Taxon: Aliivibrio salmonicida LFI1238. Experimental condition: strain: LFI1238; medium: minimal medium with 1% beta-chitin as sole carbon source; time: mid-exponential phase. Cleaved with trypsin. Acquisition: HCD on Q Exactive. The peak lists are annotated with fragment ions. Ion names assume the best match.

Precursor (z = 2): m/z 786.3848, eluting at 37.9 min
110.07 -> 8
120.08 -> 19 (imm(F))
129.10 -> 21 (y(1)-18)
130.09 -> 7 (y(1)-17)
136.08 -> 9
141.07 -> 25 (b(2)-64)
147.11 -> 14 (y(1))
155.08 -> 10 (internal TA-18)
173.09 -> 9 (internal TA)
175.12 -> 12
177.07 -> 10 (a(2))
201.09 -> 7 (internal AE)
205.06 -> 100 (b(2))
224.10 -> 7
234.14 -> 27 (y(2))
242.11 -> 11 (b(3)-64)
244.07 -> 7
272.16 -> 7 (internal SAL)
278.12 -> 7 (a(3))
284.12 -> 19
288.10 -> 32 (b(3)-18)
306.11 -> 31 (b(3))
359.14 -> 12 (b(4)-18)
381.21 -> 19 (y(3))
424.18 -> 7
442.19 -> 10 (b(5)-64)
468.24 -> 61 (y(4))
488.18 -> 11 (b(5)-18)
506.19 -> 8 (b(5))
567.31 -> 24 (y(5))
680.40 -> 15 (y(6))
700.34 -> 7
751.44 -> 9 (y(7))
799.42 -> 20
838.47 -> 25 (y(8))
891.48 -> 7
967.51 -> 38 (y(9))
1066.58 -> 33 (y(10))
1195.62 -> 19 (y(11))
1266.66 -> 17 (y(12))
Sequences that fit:
1. M[Oxidation]GTAEVESALVSFSK [confident]
Elemental formula: C67H110N16O25S; Intensity explained: 86%; Bonds covered: 13 of 14; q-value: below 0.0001; Source protein: Acetyl-coenzyme A synthetase (acs, B6EN99); Taxon: Aliivibrio salmonicida; Order taken from the database: M1-G2